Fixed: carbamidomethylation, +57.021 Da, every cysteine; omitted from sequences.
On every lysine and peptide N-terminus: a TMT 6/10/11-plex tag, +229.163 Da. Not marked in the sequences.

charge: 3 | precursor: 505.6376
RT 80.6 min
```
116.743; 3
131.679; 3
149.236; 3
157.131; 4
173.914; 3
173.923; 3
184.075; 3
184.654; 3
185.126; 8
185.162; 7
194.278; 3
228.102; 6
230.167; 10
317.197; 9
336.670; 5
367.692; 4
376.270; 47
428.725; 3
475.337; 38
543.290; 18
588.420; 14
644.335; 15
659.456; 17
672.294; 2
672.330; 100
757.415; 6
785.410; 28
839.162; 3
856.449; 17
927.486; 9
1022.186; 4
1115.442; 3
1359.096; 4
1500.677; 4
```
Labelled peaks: 376.270 = y1 +K, 475.337 = y2 +V, 588.420 = y3 +L, 659.456 = y4 +A, 317.197 = b1 +S, 543.290 = b3 +PE, 672.330 = b4 +E, 785.410 = b5 +L, 856.449 = b6 +A, 927.486 = b7 +A, 644.335 = a4, 757.415 = a5, 157.131 = internal-LA-CO, 185.126 = internal-LA, 230.167 = whole tag
Sequences that fit:
* SPEELAALVK 99%
Mods: only the fixed ones | Molecular formula: C63[13C]8H121N13[15N]2O20 | Monoisotopic mass: 1513.9121 Da | Precursor mass error: -14.0 ppm | Bonds covered: 8 of 9 | Protein: Geranylgeranyl transferase type-2 subunit alpha (Rabggta, Q9JHK4) | Protein positions: 81-90

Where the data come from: The sample under study is from Mus musculus. Peptides were produced with trypsin as the protease. The mass spectrometer used was Orbitrap Exploris 240, with HCD as the fragmentation method.